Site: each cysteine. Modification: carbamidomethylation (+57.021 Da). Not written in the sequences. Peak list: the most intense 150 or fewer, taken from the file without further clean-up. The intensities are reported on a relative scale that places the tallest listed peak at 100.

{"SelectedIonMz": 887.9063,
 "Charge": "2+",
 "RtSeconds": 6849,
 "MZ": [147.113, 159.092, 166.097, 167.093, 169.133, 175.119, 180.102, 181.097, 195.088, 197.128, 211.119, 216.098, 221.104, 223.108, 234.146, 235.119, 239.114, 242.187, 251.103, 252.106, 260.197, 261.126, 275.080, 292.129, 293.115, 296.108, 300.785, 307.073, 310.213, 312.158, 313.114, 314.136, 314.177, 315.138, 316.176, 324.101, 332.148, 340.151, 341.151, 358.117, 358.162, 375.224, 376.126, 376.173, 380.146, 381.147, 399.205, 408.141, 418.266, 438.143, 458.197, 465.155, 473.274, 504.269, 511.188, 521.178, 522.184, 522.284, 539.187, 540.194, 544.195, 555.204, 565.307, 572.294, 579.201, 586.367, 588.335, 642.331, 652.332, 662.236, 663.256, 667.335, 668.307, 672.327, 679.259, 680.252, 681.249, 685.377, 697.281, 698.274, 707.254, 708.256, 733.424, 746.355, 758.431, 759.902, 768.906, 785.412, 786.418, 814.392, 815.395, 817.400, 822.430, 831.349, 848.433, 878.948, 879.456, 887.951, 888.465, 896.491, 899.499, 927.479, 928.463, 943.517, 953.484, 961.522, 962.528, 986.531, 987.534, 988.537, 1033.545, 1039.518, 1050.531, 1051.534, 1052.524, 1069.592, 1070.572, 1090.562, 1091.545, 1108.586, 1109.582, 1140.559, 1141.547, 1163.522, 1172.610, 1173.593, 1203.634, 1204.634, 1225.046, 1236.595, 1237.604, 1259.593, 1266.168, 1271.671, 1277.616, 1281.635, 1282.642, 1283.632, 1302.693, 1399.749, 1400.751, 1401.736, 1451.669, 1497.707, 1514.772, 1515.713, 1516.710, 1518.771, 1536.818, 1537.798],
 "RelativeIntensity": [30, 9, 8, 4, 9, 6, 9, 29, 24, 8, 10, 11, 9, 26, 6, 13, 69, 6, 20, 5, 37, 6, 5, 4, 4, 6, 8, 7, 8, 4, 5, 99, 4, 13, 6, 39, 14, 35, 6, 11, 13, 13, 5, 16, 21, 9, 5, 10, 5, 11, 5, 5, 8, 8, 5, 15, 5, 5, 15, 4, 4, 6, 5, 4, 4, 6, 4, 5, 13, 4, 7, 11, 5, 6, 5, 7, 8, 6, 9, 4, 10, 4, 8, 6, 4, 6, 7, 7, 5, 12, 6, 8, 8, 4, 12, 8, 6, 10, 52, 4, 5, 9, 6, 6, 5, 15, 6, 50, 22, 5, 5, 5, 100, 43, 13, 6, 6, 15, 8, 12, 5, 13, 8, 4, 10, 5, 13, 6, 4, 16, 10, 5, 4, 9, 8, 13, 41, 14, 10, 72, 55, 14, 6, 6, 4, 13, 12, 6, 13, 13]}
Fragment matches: 147.11 y1, 159.09 imm. W, 234.15 y2, 296.11 a2, 324.10 b2, 418.27 y4, 438.14 b3, 521.18 b4-H2O, 522.18 b4-H2O M+1, 539.19 b4, 540.19 b4 M+1, 588.34 y6-CH4SO, 652.33 y6, 707.25 b5-H2O, 708.26 b5-H2O M+1, 822.43 y8, 953.48 y9, 986.53 y10-CH4SO, 987.53 y10-CH4SO M+1, 988.54 y10-CH4SO M+2, 1050.53 y10, 1051.53 y10 M+1, 1172.61 y11-CH4SO
Matches:
1) YCNTWPMAVSM[Oxidation]LASK, probability 99%
Monoisotopic mass: 1773.7888 Da
Mass error: +5.2 ppm
Intensity explained: 22%
Source protein: Sorbitol dehydrogenase (Sord, P27867)
Further peaks fit a co-eluting peptide: HTHPVLYLFYEDIK (2+), giving 239.11 b2, 260.20 y2, 375.22 y3, 376.17 b3, 504.27 y4, 572.29 b5, 685.38 b6, 814.39 y6, 848.43 b7, 927.48 y7, 961.52 b8, 1108.59 b9, 1203.63 y9, 1302.69 y10, 1399.75 y11, 1515.71 b12

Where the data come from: The sample is from Rattus norvegicus. The study asks how long-term dietary disulfiram changes the liver proteome in relation to its anti-obesity effects. Male Sprague-Dawley rats were fed standard diet alone or supplemented with a low or high dose of disulfiram for 12 weeks (8 per group). Livers were analysed by label-free proteomics. Sample details: strain: Sprague-Dawley; material: liver; treatment: none (standard diet alone); dose: 0 mg/kg body weight; medium: standard diet; time: 12 weeks. Proteins were subjected to digestion with trypsin. The peptide ions were fragmented by HCD; the mass spectrometer was Q Exactive.